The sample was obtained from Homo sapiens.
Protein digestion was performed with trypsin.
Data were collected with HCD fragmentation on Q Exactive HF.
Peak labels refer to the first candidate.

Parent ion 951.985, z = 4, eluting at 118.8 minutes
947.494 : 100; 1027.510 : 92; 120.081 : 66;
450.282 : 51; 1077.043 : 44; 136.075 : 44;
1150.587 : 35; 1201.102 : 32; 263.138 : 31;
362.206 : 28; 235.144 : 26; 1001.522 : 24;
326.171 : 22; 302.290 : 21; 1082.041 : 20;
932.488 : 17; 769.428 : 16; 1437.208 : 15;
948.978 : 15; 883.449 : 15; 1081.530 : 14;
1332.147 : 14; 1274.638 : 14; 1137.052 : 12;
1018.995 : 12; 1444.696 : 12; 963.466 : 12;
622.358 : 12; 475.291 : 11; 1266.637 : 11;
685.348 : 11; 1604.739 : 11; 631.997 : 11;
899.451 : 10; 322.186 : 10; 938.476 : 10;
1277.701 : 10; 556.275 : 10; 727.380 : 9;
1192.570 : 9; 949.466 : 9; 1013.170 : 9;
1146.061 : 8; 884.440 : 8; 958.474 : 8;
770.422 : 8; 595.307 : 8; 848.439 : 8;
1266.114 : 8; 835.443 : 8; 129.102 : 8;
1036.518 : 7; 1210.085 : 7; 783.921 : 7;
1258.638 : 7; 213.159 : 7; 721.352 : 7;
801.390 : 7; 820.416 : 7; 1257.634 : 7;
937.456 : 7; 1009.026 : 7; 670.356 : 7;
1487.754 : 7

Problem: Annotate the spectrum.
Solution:
450.282  y3
727.380  y12²⁺
783.921  y13²⁺
848.439  y14²⁺
947.494  y16²⁺
631.997  y16³⁺
1027.510  y17²⁺
685.348  y17³⁺
1077.043  y18²⁺
1150.587  y19²⁺
1201.102  y20²⁺
1274.638  y21²⁺
1332.147  y22²⁺
1437.208  y24²⁺
958.474  y24³⁺
263.138  b2
362.206  b3
475.291  b4
622.358  b5
769.428  b6
932.488  b7
129.102  y1-H2O
1018.995  y17-NH3²⁺
1266.114  y21-NH3²⁺
1487.754  b12-H2O
235.144  a2
213.159  internal VL
326.171  internal PLD
721.352  internal PLDFTF
120.081  imm. F
136.075  imm. Y

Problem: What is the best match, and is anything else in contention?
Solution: YVVLFFYPLDFTFVC[Carbamidomethyl]PTEIIAFSNRAEDFRK
Confidence: high, 99%